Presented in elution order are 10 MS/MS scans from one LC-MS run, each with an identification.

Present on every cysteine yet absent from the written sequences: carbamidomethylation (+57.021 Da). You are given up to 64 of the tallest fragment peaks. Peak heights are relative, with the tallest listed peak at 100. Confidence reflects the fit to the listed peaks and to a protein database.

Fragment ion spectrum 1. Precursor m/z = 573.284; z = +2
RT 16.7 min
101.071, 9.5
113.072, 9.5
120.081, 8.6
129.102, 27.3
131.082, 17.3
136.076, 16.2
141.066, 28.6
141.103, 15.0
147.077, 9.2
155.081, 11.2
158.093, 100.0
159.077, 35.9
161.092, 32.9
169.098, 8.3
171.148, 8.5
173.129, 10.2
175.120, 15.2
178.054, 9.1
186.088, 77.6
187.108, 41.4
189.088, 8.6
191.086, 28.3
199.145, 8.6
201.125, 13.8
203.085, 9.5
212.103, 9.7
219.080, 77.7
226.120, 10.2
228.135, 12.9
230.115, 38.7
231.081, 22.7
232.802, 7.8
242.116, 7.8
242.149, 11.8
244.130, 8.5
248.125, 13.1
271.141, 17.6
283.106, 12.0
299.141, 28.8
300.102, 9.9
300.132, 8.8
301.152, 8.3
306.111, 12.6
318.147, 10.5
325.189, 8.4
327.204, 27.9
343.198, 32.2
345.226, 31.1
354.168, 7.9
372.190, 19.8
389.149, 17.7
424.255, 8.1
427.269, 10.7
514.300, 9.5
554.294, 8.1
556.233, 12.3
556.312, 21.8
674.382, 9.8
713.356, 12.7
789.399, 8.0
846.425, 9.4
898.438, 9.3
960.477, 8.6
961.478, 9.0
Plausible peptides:
1. NANGDANKISAA | high, 99%
Calculated monoisotopic mass: 1144.5473 Da | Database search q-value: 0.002
Annotation: y2 +AA 161.092 | y3 +S 248.125 | y7 674.382 | y8 +D 789.399 | y9 +G 846.425 | y10 +N 960.477 | b2 +NA 186.088 | b3 +N 300.132 | b9 898.438 | y3-H2O 230.115 | y4-H2O 343.198 | b3-NH3 283.106 | a2 158.093 | internal ANKI 427.269 | y10+i 961.478

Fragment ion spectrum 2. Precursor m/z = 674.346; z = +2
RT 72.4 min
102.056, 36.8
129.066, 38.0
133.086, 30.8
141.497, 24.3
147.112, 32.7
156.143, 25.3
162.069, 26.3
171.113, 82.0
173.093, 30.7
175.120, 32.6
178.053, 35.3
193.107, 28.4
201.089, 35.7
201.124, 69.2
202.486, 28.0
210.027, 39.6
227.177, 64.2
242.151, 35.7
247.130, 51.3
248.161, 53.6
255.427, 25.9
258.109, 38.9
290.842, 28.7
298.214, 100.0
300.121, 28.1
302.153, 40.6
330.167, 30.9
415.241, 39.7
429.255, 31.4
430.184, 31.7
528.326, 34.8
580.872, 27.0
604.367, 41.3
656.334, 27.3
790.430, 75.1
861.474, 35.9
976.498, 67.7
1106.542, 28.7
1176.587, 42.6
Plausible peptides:
1. IGAEDAGEASVVTK isolated at M+1 | high, 99%
Calculated monoisotopic mass: 1345.6725 Da | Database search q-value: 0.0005
Annotation: y1 +K 147.112 | y2 +T 248.161 | y6 604.367 | y8 +GE 790.430 | y9 +A 861.474 | y10 +D 976.498 | y12 +AE 1176.587 | b2 +IG 171.113 | b3 +A 242.151 | internal GAE 258.109 | immonium E 102.056

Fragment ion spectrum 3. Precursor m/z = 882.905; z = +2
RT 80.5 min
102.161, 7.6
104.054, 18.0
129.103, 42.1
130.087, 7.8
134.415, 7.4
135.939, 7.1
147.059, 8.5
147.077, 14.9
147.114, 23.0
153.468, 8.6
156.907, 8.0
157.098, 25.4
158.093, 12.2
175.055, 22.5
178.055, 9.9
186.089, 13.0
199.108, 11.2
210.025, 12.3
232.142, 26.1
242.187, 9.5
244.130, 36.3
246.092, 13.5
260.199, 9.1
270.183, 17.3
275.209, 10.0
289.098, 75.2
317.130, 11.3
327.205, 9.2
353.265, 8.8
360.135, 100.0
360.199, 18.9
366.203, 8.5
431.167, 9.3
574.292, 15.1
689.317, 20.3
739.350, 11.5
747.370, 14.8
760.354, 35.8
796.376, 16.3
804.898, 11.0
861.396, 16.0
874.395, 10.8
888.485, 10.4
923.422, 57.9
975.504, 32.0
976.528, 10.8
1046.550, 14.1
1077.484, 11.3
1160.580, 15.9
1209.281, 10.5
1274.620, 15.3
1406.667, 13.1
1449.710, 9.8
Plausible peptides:
1. [+43.0058]-MNAMNNASENAADLKK | fairly high, 85%
Calculated monoisotopic mass: 1763.7931 Da | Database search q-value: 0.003
Annotation: y1 +K 147.114 | y2 +K 275.209 | y8 888.485 | y9 +S 975.504 | y10 +A 1046.550 | y11 +N 1160.580 | y12 +N 1274.620 | b1 +[+43.0058]-M 175.055 | b2 +N 289.098 | b3 +A 360.135 | y1-H2O 129.103 | y1-NH3 130.087 | a1 147.059 | precursor-NH3²⁺ 874.395 | internal NAM 317.130 | immonium M 104.054

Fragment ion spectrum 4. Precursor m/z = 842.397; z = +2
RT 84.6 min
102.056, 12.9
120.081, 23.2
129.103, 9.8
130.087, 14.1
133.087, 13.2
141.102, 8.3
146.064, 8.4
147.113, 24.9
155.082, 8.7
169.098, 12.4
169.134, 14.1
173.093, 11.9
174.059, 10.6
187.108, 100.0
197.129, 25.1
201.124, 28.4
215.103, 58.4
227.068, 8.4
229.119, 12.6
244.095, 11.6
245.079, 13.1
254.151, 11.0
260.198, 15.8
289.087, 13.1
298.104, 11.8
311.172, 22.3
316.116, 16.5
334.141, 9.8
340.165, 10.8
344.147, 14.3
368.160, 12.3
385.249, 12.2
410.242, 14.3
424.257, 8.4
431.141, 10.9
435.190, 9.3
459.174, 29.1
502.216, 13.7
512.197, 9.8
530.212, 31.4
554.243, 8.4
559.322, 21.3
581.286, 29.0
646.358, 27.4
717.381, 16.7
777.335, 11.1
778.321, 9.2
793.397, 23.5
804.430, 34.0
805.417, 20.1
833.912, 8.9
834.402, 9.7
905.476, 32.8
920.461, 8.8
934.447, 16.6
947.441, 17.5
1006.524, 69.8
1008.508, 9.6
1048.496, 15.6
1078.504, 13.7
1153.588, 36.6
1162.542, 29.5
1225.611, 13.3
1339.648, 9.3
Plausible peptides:
1. DVEDAFTTSASGGNAIK isolated at M+1 | high, 99%
Calculated monoisotopic mass: 1681.7795 Da | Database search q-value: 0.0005
Annotation: y1 +K 147.113 | y2 +I 260.198 | y6 559.322 | y7 +S 646.358 | y8 +A 717.381 | y9 +S 804.430 | y10 +T 905.476 | y11 +T 1006.524 | y12 +F 1153.588 | y14 +DA 1339.648 | b2 +DV 215.103 | b3 +E 344.147 | b4 +D 459.174 | b5 +A 530.212 | b7 +FT 778.321 | y1-H2O 129.103 | y1-NH3 130.087 | b5-H2O 512.197 | a2 187.108 | a5 502.216 | internal VE-CO 201.124 | internal ED-H2O 227.068 | internal VE 229.119 | internal ED 245.079 | internal EDA-H2O 298.104 | internal EDA 316.116 | internal DAF 334.141 | internal DAFT 435.190 | immonium E 102.056 | immonium F 120.081

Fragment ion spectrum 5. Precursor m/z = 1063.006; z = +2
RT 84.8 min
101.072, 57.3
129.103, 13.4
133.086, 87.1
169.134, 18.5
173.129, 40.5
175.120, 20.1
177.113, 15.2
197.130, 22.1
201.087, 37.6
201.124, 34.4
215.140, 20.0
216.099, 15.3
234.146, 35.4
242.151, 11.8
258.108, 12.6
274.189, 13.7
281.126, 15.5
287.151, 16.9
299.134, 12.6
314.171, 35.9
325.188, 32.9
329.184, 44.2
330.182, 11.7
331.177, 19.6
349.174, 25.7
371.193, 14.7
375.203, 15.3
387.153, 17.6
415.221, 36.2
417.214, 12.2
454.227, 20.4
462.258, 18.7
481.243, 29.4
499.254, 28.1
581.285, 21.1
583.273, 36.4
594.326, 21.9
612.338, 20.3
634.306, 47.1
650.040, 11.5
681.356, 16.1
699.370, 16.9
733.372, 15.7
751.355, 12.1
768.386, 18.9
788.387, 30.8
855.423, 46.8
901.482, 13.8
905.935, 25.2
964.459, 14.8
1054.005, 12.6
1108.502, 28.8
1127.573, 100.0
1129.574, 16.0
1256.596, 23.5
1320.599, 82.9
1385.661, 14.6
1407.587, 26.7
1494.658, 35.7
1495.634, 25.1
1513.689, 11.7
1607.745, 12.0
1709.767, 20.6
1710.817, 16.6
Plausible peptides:
1. SLQSTLSSPDSGSGSVGDLDSK isolated at M+1 | high, 99%
Calculated monoisotopic mass: 2122.9866 Da | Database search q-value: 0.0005
Annotation: y2 +SK 234.146 | y3 +D 349.174 | y4 +L 462.258 | y6 +GD 634.306 | y7 +V 733.372 | y10 +SGS 964.459 | y14 1320.599 | y16 +SS 1494.658 | y17 +L 1607.745 | b2 +SL 201.124 | b3 +Q 329.184 | y1-H2O 129.103 | b5-H2O 499.254 | b6-H2O 612.338 | b7-H2O 699.370 | a2 173.129 | internal SSPD 387.153 | immonium Q 101.072

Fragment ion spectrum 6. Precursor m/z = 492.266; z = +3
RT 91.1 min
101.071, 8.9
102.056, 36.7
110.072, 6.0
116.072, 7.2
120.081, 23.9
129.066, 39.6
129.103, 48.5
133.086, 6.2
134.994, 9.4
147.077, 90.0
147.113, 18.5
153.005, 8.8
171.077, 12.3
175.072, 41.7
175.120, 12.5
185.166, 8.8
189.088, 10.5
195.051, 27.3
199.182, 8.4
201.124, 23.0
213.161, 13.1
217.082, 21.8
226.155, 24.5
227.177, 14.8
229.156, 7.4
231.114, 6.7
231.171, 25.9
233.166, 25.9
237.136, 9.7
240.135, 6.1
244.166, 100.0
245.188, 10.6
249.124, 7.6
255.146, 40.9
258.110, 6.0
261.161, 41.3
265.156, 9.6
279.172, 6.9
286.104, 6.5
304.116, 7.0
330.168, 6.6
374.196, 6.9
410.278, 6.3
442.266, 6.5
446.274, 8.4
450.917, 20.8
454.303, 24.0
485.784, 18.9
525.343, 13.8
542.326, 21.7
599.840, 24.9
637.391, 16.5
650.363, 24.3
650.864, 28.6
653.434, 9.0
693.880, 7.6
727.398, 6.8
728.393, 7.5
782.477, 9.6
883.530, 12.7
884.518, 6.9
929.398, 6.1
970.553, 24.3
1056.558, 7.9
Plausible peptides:
1. SSTDISTEKAPLPK isolated at M+1 | high, 99%
Calculated monoisotopic mass: 1472.7722 Da | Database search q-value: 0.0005
Annotation: y1 +K 147.113 | y2 +P 244.166 | y4 +PL 454.303 | y5 +A 525.343 | y6 +K 653.434 | y7 +E 782.477 | y8 +T 883.530 | y8²⁺ 442.266 | y9 +S 970.553 | y9²⁺ 485.784 | y10²⁺ +I 542.326 | y11²⁺ +D 599.840 | y12²⁺ +T 650.363 | y13²⁺ +S 693.880 | b2 +SS 175.072 | y1-H2O 129.103 | y2-H2O 226.155 | b3-H2O 258.110 | a2 147.077 | internal STD-H2O 286.104 | internal STD 304.116 | internal TDI 330.168 | internal KAPL 410.278 | immonium E 102.056 | y12²⁺+i 650.864

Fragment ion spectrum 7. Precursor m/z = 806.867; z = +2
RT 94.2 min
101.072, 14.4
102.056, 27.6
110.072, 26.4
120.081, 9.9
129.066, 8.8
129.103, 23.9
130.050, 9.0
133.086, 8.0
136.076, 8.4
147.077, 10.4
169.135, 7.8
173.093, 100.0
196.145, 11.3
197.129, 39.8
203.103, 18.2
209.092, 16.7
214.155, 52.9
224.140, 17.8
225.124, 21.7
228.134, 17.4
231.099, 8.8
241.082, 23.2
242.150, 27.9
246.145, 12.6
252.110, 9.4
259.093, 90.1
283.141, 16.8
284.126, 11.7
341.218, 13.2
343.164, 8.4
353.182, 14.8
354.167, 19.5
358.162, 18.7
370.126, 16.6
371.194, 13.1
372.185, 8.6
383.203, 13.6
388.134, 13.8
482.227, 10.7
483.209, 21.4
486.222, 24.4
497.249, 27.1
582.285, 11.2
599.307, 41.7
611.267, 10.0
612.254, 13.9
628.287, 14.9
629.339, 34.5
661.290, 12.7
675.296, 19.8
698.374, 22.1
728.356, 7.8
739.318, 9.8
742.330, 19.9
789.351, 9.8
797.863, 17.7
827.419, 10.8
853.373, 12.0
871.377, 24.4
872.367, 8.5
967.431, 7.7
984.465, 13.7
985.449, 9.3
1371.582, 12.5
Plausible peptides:
1. QLEEEIENMGGHLN | high, 99%
Calculated monoisotopic mass: 1611.7199 Da | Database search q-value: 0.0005
Annotation: y2 +LN 246.145 | y3 +H 383.203 | y5 +GG 497.249 | y6 +M 628.287 | y7 +N 742.330 | y8 +E 871.377 | y9 +I 984.465 | y12 +EEE 1371.582 | b2 +QL 242.150 | b3 +E 371.194 | b8 985.449 | y2-H2O 228.134 | b2-H2O 224.140 | b2-NH3 225.124 | b3-H2O 353.182 | b3-NH3 354.167 | b4-H2O 482.227 | b4-NH3 483.209 | b5-H2O 611.267 | b5-NH3 612.254 | b8-H2O 967.431 | b12-H2O²⁺ 675.296 | a1 101.072 | a2 214.155 | precursor-H2O²⁺ 797.863 | internal GGH 252.110 | internal EEE-H2O 370.126 | internal EEE 388.134 | internal EIEN 486.222 | immonium E 102.056 | immonium H 110.072

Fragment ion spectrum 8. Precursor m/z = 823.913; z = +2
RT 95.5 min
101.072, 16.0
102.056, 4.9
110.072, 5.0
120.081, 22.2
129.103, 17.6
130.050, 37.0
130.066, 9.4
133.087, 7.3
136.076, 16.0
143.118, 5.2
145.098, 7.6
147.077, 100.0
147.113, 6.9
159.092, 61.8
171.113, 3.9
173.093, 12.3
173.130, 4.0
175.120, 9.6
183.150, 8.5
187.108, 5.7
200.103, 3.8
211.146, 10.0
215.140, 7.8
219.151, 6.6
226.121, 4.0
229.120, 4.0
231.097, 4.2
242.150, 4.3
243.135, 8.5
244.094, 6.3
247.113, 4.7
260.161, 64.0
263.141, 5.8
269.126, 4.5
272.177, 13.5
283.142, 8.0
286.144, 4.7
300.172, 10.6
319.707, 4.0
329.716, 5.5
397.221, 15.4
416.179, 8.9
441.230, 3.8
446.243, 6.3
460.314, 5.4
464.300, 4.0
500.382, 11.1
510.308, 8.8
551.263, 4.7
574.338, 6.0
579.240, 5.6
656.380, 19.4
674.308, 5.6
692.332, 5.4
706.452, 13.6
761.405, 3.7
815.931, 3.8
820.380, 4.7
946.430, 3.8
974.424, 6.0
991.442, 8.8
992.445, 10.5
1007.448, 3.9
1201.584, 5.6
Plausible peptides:
1. TAQDYLQGNPLWLQ | high, 99%
Calculated monoisotopic mass: 1645.8100 Da | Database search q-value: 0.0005
Annotation: y1 +Q 147.077 | y2 +L 260.161 | y3 +W 446.243 | y5 +PL 656.380 | b2 +TA 173.093 | b4 +QD 416.179 | b5 +Y 579.240 | b6 +L 692.332 | b7 +Q 820.380 | b9 +GN 991.442 | b11 +PL 1201.584 | y1-NH3 130.050 | y2-H2O 242.150 | y2-NH3 243.135 | b3-H2O 283.142 | b6-H2O 674.308 | b9-NH3 974.424 | a2 145.098 | internal PL-CO 183.150 | internal AQ 200.103 | internal PL 211.146 | internal QD 244.094 | internal GNP 269.126 | internal LW-CO 272.177 | internal LW 300.172 | internal PLW 397.221 | internal PLWL 510.308 | immonium Q 101.072 | immonium Y 136.076 | immonium W 159.092 | b9+i 992.445

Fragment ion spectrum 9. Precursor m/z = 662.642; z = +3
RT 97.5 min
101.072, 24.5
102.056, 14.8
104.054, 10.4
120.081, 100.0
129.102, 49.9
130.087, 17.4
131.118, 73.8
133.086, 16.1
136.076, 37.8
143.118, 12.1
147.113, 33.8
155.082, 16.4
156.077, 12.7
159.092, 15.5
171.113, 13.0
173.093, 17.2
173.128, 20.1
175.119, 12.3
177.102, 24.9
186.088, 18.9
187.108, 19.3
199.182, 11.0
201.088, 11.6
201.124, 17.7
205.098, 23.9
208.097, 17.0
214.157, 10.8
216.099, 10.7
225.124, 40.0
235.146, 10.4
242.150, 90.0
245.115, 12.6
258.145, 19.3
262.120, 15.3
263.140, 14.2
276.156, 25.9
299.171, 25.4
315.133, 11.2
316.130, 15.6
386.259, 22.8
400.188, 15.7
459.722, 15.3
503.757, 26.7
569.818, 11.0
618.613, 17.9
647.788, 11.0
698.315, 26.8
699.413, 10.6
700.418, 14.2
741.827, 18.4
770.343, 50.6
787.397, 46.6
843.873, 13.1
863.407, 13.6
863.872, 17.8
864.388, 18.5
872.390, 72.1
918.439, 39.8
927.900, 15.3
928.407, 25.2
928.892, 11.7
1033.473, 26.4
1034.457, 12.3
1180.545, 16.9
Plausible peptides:
1. IQGFGSTNFDMPREEEK isolated at M+1 | high, 99%
Calculated monoisotopic mass: 1983.8996 Da | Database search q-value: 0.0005
Annotation: y1 +K 147.113 | y2 +E 276.156 | y6 787.397 | y7 +M 918.439 | y7²⁺ 459.722 | y8 +D 1033.473 | y9 +F 1180.545 | y10²⁺ +N 647.788 | y11²⁺ +T 698.315 | y12²⁺ +S 741.827 | y13²⁺ +G 770.343 | y14²⁺ +F 843.873 | y15²⁺ +G 872.390 | b2 +IQ 242.150 | b3 +G 299.171 | y1-H2O 129.102 | y1-NH3 130.087 | y2-H2O 258.145 | y15-NH3²⁺ 863.872 | y16-NH3²⁺ 927.900 | b2-NH3 225.124 | a2 214.157 | internal GF-CO 177.102 | internal QG 186.088 | internal GF 205.098 | internal TN 216.099 | internal NF 262.120 | immonium Q 101.072 | immonium E 102.056 | immonium M 104.054 | immonium F 120.081 | y16-NH3²⁺+i 928.407

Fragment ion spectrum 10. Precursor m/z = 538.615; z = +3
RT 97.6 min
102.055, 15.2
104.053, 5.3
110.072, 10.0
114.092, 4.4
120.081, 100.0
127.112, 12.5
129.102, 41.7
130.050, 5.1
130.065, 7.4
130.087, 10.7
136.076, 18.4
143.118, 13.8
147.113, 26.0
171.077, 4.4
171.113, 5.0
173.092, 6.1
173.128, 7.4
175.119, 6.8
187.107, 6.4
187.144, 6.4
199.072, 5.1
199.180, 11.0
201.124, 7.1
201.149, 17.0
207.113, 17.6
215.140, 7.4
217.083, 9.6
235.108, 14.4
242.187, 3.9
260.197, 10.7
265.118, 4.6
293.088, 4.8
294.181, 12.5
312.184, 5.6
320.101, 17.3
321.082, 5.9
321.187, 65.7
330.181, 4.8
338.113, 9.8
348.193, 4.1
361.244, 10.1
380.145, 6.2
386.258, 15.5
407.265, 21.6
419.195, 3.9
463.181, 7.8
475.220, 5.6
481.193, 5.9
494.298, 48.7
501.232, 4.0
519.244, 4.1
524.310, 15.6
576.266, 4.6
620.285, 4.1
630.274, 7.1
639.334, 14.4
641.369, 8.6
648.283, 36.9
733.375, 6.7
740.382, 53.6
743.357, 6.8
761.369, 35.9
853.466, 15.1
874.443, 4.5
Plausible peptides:
1. KESSSELITDYTLK | high, 99%
Calculated monoisotopic mass: 1612.8196 Da | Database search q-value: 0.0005
Annotation: y1 +K 147.113 | y2 +L 260.197 | y3 +T 361.244 | y4 +Y 524.310 | y5 +D 639.334 | y6 +T 740.382 | y7 +I 853.466 | b3²⁺ +KES 173.092 | b5 +SS 519.244 | b6 +E 648.283 | b7 +L 761.369 | b8 +I 874.443 | y1-H2O 129.102 | y1-NH3 130.087 | y2-H2O 242.187 | b5-H2O 501.232 | b6-H2O 630.274 | a6 620.285 | a7 733.375 | internal TDY 380.145 | internal TDYT 481.193 | immonium E 102.055 | immonium Y 136.076

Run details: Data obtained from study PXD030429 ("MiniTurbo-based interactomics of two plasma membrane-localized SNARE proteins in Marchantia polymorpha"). Source organism: Marchantia polymorpha. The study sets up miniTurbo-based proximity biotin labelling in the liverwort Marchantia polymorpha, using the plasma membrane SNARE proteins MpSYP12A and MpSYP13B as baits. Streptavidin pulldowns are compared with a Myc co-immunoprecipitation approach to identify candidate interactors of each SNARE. Protein digestion was performed with trypsin. Instrument = Q Exactive; fragmentation = HCD.